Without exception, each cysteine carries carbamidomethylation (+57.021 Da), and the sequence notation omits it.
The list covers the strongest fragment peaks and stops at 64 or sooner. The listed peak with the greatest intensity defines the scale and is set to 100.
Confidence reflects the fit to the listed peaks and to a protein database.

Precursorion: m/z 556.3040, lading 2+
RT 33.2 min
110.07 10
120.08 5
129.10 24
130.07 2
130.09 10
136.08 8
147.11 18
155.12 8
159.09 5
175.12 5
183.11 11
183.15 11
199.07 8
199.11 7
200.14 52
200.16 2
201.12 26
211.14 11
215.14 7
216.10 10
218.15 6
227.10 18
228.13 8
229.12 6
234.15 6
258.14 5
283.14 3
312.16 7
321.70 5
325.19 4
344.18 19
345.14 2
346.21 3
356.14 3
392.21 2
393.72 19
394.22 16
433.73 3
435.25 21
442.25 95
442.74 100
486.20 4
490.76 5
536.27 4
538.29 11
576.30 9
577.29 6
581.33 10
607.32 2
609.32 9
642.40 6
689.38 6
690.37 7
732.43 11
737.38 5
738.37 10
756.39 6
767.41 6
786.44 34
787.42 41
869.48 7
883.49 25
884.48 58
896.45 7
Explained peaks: 129.10 is y(1)-H2O, 130.09 is y(1)-NH3, 147.11 is y(1), 201.12 is a(2), 229.12 is b(2), 258.14 is y(2)-NH3, 344.18 is int LTE, 346.21 is y(3), 393.72 is y(7)²⁺, 433.73 is y(8)-NH3²⁺, 442.25 is y(8)²⁺, 576.30 is y(5), 609.32 is int PPLTEA, 689.38 is y(6), 786.44 is y(7), 883.49 is y(8)
Possible identities: {"N(+0.98)LPPLTEAQK": 0.85, "NLPPLTEAQ(+0.98)K": 0.10}
Mods: deamidation on N1; Elemental formula: C49H82N12O17; Precursor error: +1.2 ppm; Share of listed intensity explained: 35%; Cleavages seen: 6 of 9; Protein match: COP9 signalosome complex subunit 7a (COPS7A, Q9UBW8); Location: 84-93; Organism: Homo sapiens; Measured neutral mass: 1110.593 Da; Order not shown by the fragments: N1-L2, T6-E7, A8-Q9

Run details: Derived from Homo sapiens. For digestion, trypsin was used. Fragmentation type: HCD.